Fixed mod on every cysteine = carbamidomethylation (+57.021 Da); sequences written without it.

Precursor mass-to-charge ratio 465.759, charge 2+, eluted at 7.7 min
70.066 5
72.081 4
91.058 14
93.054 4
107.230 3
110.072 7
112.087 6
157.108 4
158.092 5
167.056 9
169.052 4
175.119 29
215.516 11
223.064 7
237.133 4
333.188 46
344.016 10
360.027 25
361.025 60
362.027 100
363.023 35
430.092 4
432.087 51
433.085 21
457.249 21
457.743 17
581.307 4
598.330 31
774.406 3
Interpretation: RGAVVDGTR
Probability correct: 90%
Elemental formula: C37H67N15O13 | Theoretical neutral mass: 929.5043 Da | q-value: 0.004 | Source protein: Adenosylcobinamide kinase (cobU, Q0RFG5) | Protein positions: 253-261 | Protein's organism: Frankia alni | Residues whose order the peaks leave open: G2-D6, G7-T8
Fragment assignments: 175.119 is y1; 333.188 is y3; 774.406 is y8; 598.330 is b6; 157.108 is y1-H2O; 158.092 is y1-NH3; 581.307 is b6-NH3; 457.249 is parent-NH3 2+; 72.081 is imm V; 112.087 is imm R-NH3

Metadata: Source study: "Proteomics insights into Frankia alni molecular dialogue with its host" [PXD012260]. Source organism: Frankia alni ACN14a. Experimental condition: strain: ACN14a. Proteolysis: trypsin. Source instrument: Q Exactive.